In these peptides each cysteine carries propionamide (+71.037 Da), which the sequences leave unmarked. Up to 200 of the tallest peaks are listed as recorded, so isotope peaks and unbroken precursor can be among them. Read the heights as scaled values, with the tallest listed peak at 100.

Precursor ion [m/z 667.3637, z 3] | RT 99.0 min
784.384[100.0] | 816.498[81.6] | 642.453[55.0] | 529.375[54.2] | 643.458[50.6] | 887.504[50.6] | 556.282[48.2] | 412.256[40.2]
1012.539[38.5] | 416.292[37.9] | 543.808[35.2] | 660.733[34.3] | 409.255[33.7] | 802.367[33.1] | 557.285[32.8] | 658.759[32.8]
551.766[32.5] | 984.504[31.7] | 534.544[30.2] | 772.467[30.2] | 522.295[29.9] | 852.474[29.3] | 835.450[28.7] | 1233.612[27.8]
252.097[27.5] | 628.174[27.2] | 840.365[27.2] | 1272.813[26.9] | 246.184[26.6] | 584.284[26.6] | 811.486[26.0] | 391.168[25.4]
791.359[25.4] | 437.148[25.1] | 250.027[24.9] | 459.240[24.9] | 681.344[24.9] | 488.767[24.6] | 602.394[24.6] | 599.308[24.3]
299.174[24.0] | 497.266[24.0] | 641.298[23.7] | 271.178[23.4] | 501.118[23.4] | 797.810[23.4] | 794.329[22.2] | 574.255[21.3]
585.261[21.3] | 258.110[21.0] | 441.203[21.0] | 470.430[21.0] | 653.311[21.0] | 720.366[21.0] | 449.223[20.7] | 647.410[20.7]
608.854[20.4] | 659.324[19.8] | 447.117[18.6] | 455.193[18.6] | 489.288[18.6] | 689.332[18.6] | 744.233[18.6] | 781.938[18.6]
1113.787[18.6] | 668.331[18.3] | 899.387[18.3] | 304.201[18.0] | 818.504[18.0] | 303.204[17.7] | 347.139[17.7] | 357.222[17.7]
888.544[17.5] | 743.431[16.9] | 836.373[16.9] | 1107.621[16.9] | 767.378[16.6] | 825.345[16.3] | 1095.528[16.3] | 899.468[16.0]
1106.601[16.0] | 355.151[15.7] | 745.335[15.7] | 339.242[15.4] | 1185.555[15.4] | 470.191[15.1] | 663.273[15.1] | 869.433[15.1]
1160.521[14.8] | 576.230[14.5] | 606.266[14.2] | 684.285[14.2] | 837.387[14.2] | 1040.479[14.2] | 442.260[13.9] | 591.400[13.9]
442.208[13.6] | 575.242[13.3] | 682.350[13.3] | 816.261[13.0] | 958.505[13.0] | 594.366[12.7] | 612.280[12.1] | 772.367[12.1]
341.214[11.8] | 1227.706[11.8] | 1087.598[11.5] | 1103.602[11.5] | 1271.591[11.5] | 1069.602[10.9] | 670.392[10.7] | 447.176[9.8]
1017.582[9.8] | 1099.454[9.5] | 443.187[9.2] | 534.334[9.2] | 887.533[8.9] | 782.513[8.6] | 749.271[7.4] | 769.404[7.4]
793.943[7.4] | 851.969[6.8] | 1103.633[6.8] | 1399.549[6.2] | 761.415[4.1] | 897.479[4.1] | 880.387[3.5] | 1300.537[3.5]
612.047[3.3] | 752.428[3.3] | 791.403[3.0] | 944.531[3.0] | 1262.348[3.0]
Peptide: AGGILQEDISEACLILGVK (high, 99%)
Modifications: only the fixed ones
Calculated mass: 1999.0660 Da
Error: +1.6 ppm
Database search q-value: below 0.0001
Precursor neutral mass: 1999.069 Da
Labelled peaks:
246.184  y2
303.204  y3
416.292  y4
529.375  y5
642.453  y6
816.498  y7
887.533  y8
1103.602  y10
608.854  y11^2+
299.174  b4
412.256  b5
784.384  b8
897.479  b9
984.504  b10
543.808  y10-NH3^2+
522.295  b6-H2O
1095.528  b11-H2O
271.178  a4

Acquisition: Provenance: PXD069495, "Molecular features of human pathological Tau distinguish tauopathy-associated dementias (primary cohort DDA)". Sampled organism(s): Homo sapiens. Sample details: material: cerebral cortex; clinical group: Alzheimer disease; extract: sarkosyl-insoluble fraction. Digestion enzyme: trypsin. MS instrument: timsTOF Pro.